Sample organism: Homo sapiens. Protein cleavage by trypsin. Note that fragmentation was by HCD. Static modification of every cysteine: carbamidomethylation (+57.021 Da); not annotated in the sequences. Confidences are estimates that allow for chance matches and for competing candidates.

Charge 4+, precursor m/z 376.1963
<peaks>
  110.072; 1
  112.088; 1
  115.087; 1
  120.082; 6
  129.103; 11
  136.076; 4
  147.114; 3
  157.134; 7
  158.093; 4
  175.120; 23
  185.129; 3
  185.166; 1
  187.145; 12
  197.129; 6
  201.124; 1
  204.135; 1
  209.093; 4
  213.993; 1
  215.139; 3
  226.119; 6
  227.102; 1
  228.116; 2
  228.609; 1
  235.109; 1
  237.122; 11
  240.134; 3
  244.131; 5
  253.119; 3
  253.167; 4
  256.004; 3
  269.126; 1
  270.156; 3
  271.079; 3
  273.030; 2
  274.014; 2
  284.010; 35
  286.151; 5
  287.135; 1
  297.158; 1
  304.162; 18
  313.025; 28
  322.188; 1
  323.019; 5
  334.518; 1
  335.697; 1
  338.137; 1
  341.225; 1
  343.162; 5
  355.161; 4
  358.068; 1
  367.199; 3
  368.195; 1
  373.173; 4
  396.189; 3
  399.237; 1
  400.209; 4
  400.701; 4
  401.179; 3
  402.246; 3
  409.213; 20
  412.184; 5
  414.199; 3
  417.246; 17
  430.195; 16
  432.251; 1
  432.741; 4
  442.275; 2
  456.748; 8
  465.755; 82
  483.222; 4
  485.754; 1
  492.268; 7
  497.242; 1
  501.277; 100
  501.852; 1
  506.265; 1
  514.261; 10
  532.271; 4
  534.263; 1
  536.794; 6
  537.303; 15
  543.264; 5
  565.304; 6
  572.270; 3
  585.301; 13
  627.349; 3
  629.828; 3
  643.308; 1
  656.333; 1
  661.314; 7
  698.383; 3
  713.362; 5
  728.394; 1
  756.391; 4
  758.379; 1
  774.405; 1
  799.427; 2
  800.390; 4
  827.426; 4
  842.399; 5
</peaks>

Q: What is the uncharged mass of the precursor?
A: 1500.756 Da, obtained as 4 × (m/z − 1.00728).

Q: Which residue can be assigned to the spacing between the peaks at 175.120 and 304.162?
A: For a gap of 129.042, the match is glutamate (E), with residue mass 129.043.

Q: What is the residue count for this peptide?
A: It contains 13 residues.

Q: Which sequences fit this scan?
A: DKEGAALREDLER
Chance of being right: 0.99
Also possible: nothing close

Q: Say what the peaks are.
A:
y8^2: 501.28
y7^2: 465.76
y1: 175.12
y6^2: 409.21
y2: 304.16
y3: 417.25
b4: 430.20
y4-H2O: 514.26
y7-H2O^2: 456.75
y8-H2O^2: 492.27
y5: 661.31
internal AL-CO: 157.13
b2-H2O: 226.12
y9^2: 536.79
y10^2: 565.30
y2-H2O: 286.15
b4-H2O: 412.18
b2: 244.13
b10^2: 543.26
b3: 373.17
y6-NH3: 800.39
b3-H2O: 355.16
y6-NH3^2: 400.70
y4: 532.27
b5-H2O: 483.22
y1-NH3: 158.09
b11^3: 400.21
y11^2: 629.83
b6: 572.27
internal RED: 401.18
internal AL: 185.13
imm R-NH3: 112.09
b10-H2O^2: 534.26
b2-NH3: 227.10
y8^3: 334.52
b9^2: 485.75
y5-H2O: 643.31
y3-H2O: 399.24
y2-NH3: 287.14

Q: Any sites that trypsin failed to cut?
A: Yes: after K2 and R8 (2 in all).